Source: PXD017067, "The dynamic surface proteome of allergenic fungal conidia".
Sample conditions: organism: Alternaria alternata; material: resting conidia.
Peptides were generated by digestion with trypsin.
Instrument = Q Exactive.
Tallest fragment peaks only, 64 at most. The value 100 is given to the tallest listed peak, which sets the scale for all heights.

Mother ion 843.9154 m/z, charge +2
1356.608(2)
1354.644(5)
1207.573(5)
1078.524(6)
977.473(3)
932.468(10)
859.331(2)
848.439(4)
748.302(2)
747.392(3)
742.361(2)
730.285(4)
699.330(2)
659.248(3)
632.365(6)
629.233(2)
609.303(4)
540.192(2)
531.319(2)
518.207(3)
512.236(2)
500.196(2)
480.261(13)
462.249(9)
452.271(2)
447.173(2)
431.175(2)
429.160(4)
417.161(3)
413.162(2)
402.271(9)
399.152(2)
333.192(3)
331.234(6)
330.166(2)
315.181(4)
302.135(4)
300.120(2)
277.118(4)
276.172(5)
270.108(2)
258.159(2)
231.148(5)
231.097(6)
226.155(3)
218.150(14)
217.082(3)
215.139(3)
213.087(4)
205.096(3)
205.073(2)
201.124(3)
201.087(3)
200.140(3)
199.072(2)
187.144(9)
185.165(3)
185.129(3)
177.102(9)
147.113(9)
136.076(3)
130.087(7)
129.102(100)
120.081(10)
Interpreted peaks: 120.081 Imm-F, 129.102 y(1)-H2O+, 130.087 y(1)-NH3+, 147.113 y(1)+, 177.102 a(2)+, 200.140 y(2)-H2O+, 201.124 y(2)-NH3+, 205.096 b(2)+, 218.150 y(2)+, 302.135 internal TEA, 315.181 b(3)-H2O+, 331.234 y(3)+, 333.192 b(3)+, 402.271 y(4)+, 417.161 internal DTEA, 447.173 internal TETD, 462.249 b(4)-H2O+, 480.261 b(4)+, 531.319 y(5)+, 609.303 b(5)+, 632.365 y(6)+, 747.392 y(7)+, 848.439 y(8)+, 977.473 y(9)+, 1078.524 y(10)+, 1207.573 y(11)+, 1354.644 y(12)+, 1356.608 b(12)+
Top candidate: GFKFETETDTEAIAK (confidence 99%)
Modifications: none | Formula: C75H115N17O27 | Error: +0.8 ppm | Bond coverage: 13 of 14 | Residues the ladder does not order: G1-F2